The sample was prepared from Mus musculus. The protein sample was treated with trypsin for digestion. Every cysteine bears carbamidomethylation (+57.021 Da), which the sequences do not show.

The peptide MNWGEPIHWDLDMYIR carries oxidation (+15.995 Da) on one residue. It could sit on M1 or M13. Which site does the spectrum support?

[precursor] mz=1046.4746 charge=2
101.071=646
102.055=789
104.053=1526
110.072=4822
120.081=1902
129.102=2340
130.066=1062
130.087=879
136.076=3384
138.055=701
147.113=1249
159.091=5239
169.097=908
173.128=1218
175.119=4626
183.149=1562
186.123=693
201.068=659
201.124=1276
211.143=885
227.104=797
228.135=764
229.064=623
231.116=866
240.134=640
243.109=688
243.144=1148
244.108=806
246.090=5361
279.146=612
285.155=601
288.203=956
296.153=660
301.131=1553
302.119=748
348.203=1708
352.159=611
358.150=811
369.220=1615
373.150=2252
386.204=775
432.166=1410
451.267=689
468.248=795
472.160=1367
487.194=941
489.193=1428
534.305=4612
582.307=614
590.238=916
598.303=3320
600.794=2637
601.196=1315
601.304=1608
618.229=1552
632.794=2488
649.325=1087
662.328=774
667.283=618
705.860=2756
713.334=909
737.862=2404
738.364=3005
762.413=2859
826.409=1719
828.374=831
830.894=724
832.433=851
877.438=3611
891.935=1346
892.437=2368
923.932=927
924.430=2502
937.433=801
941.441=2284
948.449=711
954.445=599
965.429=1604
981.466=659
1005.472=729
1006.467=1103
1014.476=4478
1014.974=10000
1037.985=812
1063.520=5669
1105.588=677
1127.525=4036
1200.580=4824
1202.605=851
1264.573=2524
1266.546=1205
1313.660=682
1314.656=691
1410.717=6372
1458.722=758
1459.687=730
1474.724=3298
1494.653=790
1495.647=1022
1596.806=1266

The ions b2+ at 246.090, y4+ at 598.303 and y8+ at 1127.525 fit M13 and not M1. The modification is placed on M13, which gives MNWGEPIHWDLDM[Oxidation]YIR.

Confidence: very strong
Annotated peaks:
y1+ 175.12
y2+ 288.20
y3+ 451.27
y4+ 598.30
y5+ 713.33
y6+ 826.41
y7+ 941.44
y8+ 1127.53
y9+ 1264.57
y9++ 632.79
y11+ 1474.72
y11++ 737.86
y13++ 830.89
y14++ 923.93
b2+ 246.09
b3+ 432.17
b4+ 489.19
b5+ 618.23
b7+ 828.37
b8+ 965.43
b10+ 1266.55
b12+ 1494.65
y4-CH4SO+ 534.31
y6-CH4SO+ 762.41
y7-CH4SO+ 877.44
y7-NH3+ 924.43
y8-CH4SO+ 1063.52
y9-CH4SO+ 1200.58
y9-CH4SO++ 600.79
y10-CH4SO+ 1313.66
y11-CH4SO+ 1410.72
y11-CH4SO++ 705.86
y14-CH4SO++ 891.94
b2-NH3+ 229.06
b4-NH3+ 472.16
a5+ 590.24
a8+ 937.43
precursor-CH4SO++ 1014.48
PIH internal 348.20
NWG internal 358.15
WGE internal 373.15
NWGE internal 487.19
imm. E 102.06
imm. M 104.05
imm. H 110.07
imm. Y 136.08
imm. W 159.09
y11++ iso1 738.36
y14-CH4SO++ iso1 892.44
precursor-CH4SO++ iso1 1014.97
y10-CH4SO+ iso1 1314.66
b12+ iso1 1495.65